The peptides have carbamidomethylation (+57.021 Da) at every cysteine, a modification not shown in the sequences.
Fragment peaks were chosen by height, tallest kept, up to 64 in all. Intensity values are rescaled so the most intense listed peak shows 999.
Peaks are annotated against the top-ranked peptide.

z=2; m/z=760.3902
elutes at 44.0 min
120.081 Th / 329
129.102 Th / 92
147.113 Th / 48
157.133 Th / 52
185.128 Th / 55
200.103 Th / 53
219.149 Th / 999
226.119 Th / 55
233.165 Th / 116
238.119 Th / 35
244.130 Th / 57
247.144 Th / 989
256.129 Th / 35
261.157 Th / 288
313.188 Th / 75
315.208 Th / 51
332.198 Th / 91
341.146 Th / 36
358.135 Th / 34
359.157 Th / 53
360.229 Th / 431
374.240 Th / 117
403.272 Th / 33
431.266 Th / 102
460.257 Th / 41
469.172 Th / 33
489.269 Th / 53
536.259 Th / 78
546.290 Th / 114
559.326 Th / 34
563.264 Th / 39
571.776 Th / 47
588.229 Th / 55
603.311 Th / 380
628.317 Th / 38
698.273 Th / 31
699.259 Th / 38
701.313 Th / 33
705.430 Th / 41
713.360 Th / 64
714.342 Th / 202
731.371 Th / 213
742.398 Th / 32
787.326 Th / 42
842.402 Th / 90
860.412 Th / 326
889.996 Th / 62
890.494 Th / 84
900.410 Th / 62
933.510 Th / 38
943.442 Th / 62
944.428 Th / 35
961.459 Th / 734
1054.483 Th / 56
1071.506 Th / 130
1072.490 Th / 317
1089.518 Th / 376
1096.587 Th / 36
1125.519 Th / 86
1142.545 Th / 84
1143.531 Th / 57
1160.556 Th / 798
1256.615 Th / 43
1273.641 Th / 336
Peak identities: 120.081: immonium F, 129.102: y1-18, 147.113: y1, 157.133: int(LA-28), 185.128: int(LA), 200.103: int(AQ), 219.149: a2, 244.130: y2-17, 247.144: b2, 261.157: y2, 313.188: int(LAQ), 332.198: int(FLA), 341.146: int(QTE-18), 358.135: int(QGGD), 359.157: int(QTE), 360.229: b3, 374.240: y3, 403.272: a4, 431.266: b4, 460.257: int(FLAQ), 489.269: y4, 536.259: y10-18(2+), 546.290: y5, 559.326: b5, 571.776: y11-18(2+), 603.311: y6, 628.317: y12-18(2+), 713.360: y7-18, 714.342: y7-17, 731.371: y7, 842.402: y8-18, 860.412: y8, 943.442: y9-18, 944.428: y9-17, 961.459: y9, 1071.506: y10-18, 1072.490: y10-17, 1089.518: y10, 1142.545: y11-18, 1143.531: y11-17, 1160.556: y11, 1256.615: y12-17, 1273.641: y12
Likeliest peptide: VFLAQTEQGGDINK
Confidence: 0.99
Alternatives: none
Modified residues: none
Elemental formula: C66H106N18O23
Monoisotopic mass: 1518.7678 Da
Mass error: -1.3 ppm
Matched intensity: 89%
Bond coverage: 12 of 13
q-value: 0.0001
Protein match: Rieske domain-containing protein (KIW84_074573, A0A9D4VT61)
Residues: 391-404

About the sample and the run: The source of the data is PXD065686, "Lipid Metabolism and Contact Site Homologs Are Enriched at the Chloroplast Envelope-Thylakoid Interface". Sample: Lathyrus oleraceus. Experimental condition: material: chloroplast membrane fraction; extract: sucrose gradient membrane fraction, in-gel tryptic digest. Digestion: trypsin. Acquisition instrument: Orbitrap Eclipse.